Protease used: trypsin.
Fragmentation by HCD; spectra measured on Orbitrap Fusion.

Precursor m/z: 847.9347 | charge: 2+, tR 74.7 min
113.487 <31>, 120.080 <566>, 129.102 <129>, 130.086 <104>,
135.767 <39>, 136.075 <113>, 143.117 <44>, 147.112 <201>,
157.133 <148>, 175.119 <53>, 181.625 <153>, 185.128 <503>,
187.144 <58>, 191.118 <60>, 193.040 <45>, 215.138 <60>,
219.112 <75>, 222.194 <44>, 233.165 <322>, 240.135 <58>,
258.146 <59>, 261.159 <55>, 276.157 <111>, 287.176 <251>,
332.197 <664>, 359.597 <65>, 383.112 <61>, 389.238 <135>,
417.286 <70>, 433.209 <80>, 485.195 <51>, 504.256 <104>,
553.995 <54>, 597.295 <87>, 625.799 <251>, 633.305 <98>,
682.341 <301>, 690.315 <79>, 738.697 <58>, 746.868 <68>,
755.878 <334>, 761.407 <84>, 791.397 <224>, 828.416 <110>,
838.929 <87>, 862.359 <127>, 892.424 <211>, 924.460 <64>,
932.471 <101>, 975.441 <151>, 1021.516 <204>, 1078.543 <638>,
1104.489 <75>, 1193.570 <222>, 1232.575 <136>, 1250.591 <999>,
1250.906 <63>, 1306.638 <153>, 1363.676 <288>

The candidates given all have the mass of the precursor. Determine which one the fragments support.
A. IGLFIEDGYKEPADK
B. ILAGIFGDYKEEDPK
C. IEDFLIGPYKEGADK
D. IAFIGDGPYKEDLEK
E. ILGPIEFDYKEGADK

D, which is IAFIGDGPYKEDLEK.

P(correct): 0.99
Fragment ions: 120.080 -> imm. F; 129.102 -> y1-H2O; 130.086 -> y1-NH3; 136.075 -> imm. Y; 147.112 -> y1; 157.133 -> a2; 185.128 -> b2; 191.118 -> int(AF-CO); 219.112 -> int(AF); 233.165 -> int(FI-CO); 258.146 -> y2-H2O; 261.159 -> int(FI); 276.157 -> y2; 332.197 -> b3; 389.238 -> y3; 433.209 -> int(FIGD); 504.256 -> y4; 597.295 -> y10^2; 625.799 -> y11^2; 633.305 -> y5; 682.341 -> y12^2; 746.868 -> y13-H2O^2; 755.878 -> y13^2; 761.407 -> y6; 791.397 -> y14^2; 838.929 -> precursor-H2O^2; 924.460 -> y7; 1021.516 -> y8; 1078.543 -> y9; 1193.570 -> y10; 1232.575 -> y11-H2O; 1250.591 -> y11; 1306.638 -> b12; 1363.676 -> y12